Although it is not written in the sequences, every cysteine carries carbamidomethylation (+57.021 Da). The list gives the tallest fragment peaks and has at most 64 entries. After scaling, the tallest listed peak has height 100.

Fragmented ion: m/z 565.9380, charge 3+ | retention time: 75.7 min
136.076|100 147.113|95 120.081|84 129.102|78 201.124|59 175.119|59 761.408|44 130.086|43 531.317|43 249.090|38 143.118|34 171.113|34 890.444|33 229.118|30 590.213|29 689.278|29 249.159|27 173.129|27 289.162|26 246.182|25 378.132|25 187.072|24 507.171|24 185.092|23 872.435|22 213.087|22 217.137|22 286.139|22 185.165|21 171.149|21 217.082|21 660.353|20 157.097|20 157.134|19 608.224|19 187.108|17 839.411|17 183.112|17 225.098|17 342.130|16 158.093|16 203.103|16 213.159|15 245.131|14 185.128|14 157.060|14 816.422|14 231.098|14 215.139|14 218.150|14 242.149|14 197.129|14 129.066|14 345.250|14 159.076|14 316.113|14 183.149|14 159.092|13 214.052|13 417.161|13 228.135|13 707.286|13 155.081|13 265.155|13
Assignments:
129.102  y1-18
130.086  y1-17
147.113  y1
173.129  y3^2
185.092  b2-64
246.182  y2
249.090  b2
286.139  internal GEV
316.113  internal EGE
345.250  y3
378.132  b3
417.161  internal ETEG
507.171  b4
531.317  y5
590.213  b5-18
608.224  b5
660.353  y6
689.278  b6-18
707.286  b6
761.408  y7
872.435  y8-18
890.444  y8
Call: TM(ox)EETVVETEGEVVK
Estimated confidence: firm
Next best: none
Theoretical neutral mass: 1694.7920 Da; Precursor error: +0.1 ppm; Organism: Caenorhabditis elegans; Neutral mass: 1694.792 Da

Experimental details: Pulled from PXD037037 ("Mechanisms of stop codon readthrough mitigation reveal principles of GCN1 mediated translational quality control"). The study's record names Caenorhabditis elegans and Homo sapiens. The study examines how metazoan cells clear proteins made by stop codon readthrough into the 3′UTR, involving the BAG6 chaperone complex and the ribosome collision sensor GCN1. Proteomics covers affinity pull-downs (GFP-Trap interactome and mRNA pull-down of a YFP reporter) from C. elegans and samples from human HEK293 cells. Proteins were proteolysed with trypsin. MS2 spectra: HCD, acquired on Q Exactive HF.